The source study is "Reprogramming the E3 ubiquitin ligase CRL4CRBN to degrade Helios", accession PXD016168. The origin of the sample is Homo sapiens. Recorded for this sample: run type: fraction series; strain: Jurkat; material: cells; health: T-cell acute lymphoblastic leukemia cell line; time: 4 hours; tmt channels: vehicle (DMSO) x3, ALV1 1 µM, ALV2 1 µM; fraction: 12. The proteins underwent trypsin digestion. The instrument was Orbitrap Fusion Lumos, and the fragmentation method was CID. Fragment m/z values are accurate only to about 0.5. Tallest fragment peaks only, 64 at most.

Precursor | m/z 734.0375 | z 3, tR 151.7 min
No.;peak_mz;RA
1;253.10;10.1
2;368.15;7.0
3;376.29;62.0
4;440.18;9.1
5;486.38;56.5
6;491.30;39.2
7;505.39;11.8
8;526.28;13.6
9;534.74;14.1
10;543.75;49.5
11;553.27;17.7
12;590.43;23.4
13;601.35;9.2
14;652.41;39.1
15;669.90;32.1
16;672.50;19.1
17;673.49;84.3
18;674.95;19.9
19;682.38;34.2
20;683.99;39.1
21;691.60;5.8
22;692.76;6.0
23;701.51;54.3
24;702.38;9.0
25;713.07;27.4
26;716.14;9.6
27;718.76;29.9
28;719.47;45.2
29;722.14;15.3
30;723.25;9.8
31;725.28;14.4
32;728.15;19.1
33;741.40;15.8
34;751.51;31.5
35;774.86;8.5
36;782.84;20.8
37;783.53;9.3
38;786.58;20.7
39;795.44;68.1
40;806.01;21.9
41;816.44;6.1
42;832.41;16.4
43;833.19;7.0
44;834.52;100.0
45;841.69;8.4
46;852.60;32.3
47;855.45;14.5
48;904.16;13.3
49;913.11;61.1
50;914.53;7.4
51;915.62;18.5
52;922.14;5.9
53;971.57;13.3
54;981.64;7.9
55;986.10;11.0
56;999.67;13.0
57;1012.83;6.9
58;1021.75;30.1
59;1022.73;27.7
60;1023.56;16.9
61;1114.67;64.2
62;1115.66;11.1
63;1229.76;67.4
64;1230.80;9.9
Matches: {"[TMT6plex]-GFAFVTFDDHDT[Formyl]VDK[TMT6plex]": 0.90}
Precursor mass error: +0.8 ppm
Share of listed intensity explained: 61%
Bonds covered: 12 of 14
From protein: Heterogeneous nuclear ribonucleoprotein A3 (HNRNPA3, P51991)
Residues: 168-182
Observed mass: 2199.091 Da
Identified fragments:
y1: 376.29
y6(2+): 486.38
y2: 491.30
b3: 505.39
y7(2+): 543.75
y3: 590.43
y8(2+): 601.35
b4: 652.41
y9(2+) or b10-18(2+): 674.95
b10(2+): 683.99
y4-18: 701.51
y4-18 iso1: 702.38
y4: 719.47
y10(2+): 725.28
precursor-18(3+): 728.15
b11(2+): 741.40
b5: 751.51
y11(2+): 774.86
b12(2+): 806.01
y5-18: 816.44
y5: 834.52
b6: 852.60
b13(2+): 855.45
b14-18(2+): 904.16
b14(2+): 913.11
y6: 971.57
b7-18: 981.64
b7: 999.67
b8: 1114.67
b8 iso1: 1115.66
b9: 1229.76
b9 iso1: 1230.80